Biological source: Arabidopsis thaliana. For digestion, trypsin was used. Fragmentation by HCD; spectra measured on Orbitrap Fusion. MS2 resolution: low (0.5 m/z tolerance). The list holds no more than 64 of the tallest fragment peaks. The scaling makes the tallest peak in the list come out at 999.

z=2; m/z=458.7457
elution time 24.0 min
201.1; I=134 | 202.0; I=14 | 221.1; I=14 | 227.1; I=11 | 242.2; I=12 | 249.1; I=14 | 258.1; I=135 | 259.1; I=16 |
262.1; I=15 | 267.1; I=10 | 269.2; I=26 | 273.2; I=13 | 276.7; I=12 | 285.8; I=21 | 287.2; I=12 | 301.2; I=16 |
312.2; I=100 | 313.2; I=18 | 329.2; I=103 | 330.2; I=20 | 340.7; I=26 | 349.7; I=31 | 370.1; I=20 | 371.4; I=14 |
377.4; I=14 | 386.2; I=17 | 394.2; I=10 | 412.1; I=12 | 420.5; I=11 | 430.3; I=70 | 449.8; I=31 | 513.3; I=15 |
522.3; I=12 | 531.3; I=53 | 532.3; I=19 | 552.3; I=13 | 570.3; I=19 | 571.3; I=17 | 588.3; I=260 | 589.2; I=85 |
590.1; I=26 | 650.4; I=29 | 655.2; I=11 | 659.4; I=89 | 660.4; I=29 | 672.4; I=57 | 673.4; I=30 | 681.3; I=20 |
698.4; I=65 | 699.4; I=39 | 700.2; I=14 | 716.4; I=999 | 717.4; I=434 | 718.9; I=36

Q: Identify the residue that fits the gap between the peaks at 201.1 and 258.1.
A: The two peaks differ by 57.0; this matches glycine (G), residue mass 57.0.

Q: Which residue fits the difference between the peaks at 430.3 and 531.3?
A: The interval measures 101.0 and matches threonine (T), residue mass 101.0.

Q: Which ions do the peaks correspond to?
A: 430.3 [y4] | 531.3 [y5] | 659.4 [y7] | 716.4 [y8] | 201.1 [b2] | 258.1 [b3] | 698.4 [y8-18] | 312.2 [y3-17 or b4-17] | 329.2 [y3 or b4] | 588.3 [y6 or b7] | 449.8 [prec-18^2] | 532.3 [y5+i] | 660.4 [y7+i] | 717.4 [y8+i]

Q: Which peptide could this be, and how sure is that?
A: SIGAGTTPGR, secure, 99%

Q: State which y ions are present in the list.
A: y4, y5, y7 and y8.